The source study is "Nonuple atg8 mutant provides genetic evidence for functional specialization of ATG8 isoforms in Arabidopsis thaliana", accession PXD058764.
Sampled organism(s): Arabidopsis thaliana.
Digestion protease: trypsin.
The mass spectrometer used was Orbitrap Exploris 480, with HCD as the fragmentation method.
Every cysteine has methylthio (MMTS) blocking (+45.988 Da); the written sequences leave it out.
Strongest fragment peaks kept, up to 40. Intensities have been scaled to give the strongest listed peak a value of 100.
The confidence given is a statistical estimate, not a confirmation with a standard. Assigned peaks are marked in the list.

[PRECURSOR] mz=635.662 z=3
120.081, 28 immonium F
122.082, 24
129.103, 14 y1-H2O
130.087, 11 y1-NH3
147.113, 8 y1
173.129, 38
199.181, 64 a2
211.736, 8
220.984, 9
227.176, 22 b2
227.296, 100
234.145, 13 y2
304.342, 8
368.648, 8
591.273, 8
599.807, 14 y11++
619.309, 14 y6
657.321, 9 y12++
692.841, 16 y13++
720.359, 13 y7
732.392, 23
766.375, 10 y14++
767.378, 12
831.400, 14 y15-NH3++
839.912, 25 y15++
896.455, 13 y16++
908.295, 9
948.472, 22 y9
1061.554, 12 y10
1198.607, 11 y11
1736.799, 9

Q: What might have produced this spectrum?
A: {"ILFFADHLEVTNEAASK": 0.99}

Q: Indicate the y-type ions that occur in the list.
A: y1, y2, y6, y7, y9, y10, y11, y12, y13, y14, y15 and y16.